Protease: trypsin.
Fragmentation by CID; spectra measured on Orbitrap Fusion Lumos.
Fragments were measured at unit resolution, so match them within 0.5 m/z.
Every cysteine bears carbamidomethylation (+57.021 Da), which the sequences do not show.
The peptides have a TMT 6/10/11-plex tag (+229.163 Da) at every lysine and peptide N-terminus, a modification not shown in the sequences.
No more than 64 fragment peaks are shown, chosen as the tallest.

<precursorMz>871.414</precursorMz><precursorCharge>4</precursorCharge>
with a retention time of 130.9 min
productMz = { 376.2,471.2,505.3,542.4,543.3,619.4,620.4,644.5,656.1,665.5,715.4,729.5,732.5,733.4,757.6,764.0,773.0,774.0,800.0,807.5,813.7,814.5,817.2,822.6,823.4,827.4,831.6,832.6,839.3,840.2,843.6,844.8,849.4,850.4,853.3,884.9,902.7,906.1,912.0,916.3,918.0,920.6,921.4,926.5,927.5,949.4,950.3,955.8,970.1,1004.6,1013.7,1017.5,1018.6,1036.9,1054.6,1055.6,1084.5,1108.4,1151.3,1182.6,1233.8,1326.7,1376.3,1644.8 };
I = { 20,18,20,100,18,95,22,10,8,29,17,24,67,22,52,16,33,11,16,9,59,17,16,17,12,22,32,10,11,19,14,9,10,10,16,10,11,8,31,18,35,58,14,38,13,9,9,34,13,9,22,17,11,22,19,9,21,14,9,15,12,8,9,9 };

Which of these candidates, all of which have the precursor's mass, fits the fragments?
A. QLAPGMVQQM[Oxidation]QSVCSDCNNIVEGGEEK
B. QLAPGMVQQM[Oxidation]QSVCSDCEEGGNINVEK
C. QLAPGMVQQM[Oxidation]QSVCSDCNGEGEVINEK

C fits best. Matched b and y ions per candidate: 13 for A, 14 for B and 17 for C.

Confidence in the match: 0.98
Annotation: [(376.2, "y(1)"), (505.3, "y(2)"), (619.4, "y(3)"), (732.5, "y(4)"), (831.6, "y(5)"), (1017.5, "y(7)"), (920.6, "y(14)(2+)"), (970.1, "y(15)(2+)"), (1013.7, "y(16)(2+)"), (1151.3, "y(18)(2+)"), (471.2, "b(2)"), (542.4, "b(3)"), (827.4, "b(6)"), (926.5, "b(7)"), (1054.6, "b(8)"), (1182.6, "b(9)"), (665.5, "b(10)(2+)"), (729.5, "b(11)(2+)"), (773.0, "b(12)(2+)"), (822.6, "b(13)(2+)"), (902.7, "b(14)(2+)"), (1233.8, "b(20)(2+)"), (1326.7, "b(22)(2+)"), (1376.3, "b(23)(2+)"), (715.4, "y(4)-NH3"), (1004.6, "y(16)-H2O(2+)"), (813.7, "b(13)-H2O(2+)"), (543.3, "b(3) isotope"), (620.4, "y(3) isotope"), (733.4, "y(4) isotope"), (832.6, "y(5) isotope"), (927.5, "b(7) isotope"), (1018.6, "y(7) isotope"), (1055.6, "b(8) isotope")]